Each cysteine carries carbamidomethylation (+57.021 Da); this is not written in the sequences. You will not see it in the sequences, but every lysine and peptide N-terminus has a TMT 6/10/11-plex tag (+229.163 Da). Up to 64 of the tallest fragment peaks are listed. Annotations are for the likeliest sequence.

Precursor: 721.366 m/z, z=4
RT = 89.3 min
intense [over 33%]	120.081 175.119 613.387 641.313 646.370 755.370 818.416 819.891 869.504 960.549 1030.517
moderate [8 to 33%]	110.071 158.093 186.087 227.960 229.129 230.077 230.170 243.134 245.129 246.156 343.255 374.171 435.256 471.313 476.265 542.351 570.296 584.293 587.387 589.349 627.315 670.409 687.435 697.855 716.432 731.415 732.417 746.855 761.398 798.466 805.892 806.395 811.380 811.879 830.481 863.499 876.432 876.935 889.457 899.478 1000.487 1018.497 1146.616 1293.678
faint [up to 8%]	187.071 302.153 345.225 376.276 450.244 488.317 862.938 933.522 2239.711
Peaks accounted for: y1 (175.119) | y2 (246.156) | y3 (345.225) | y4 (476.265) | y5 (589.349) | y6 (646.370) | y7 (761.398) | y8 (818.416) | y9 (889.457) | y10 (1018.497) | b1 (343.255) | b6 (899.478) | b7 (1030.517) | b8^2 (584.293) | b9^2 (641.313) | b10^2 (697.855) | b11^2 (755.370) | b12^2 (819.891) | b13^2 (876.432) | y1-NH3 (158.093) | y2-NH3 (229.129) | y10-H2O (1000.487) | b11-NH3^2 (746.855) | b12-NH3^2 (811.380) | int QG (186.087) | int GDG (230.077) | int EI (243.134) | int GIM (302.153) | imm H (110.071) | whole tag (230.170) | b13^2 iso1 (876.935)
First choice: IENQQGMHNLDEIIEAGDGIMVAR
How sure: 99%
Runners-up: none
PTMs: only the fixed ones | Formula: C118[13C]4H201N34[15N]O41S2 | Calculated monoisotopic mass: 2881.4265 Da | Protein: Pyruvate kinase (Pyk, O62619) | Neutral mass: 2881.435 Da | Residues whose order the peaks leave open: E2-G6

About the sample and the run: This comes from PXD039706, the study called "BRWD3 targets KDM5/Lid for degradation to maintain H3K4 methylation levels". Sample origin: Drosophila melanogaster. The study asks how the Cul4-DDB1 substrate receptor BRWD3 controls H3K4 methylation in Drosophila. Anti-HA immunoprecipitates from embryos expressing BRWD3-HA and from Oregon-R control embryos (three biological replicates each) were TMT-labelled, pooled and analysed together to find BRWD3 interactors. Sample conditions: material: embryos; time: 18-24 h after egg laying; extract: anti-HA immunoprecipitation; mixed conditions: BRWD3-HA IP and Oregon-R control IP, 3 replicates each. The peptides come from proteins digested with trypsin. Mass spectrometer Orbitrap Fusion, fragmentation HCD.